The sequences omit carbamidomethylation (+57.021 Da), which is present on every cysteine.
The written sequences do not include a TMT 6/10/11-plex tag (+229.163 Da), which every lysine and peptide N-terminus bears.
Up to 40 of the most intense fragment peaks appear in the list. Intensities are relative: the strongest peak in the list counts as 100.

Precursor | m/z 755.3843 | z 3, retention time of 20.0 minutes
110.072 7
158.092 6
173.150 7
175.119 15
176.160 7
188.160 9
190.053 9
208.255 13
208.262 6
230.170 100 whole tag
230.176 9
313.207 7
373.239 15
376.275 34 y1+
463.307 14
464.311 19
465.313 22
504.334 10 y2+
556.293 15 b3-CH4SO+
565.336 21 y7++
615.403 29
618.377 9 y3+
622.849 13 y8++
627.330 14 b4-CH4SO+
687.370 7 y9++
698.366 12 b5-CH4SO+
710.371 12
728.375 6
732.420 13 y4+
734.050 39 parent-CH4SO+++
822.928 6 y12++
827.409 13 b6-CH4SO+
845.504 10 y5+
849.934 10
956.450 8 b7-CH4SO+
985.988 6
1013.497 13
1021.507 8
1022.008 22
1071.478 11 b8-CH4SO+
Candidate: M(ox)NEAAEEDRQLNNQK
P(correct): 99%
Theoretical neutral mass: 2263.1269 Da | Backbone bonds with an ion: 9 of 14 | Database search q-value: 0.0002 | Species: Homo sapiens | Residues whose order the peaks leave open: M1-E3, A4-E6, R9-Q10

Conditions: The sample was prepared from Homo sapiens. Recorded for this sample: run type: fraction series; material: cells; fraction: 1. Protease used: trypsin. Instrument and fragmentation method: Q Exactive HF, HCD.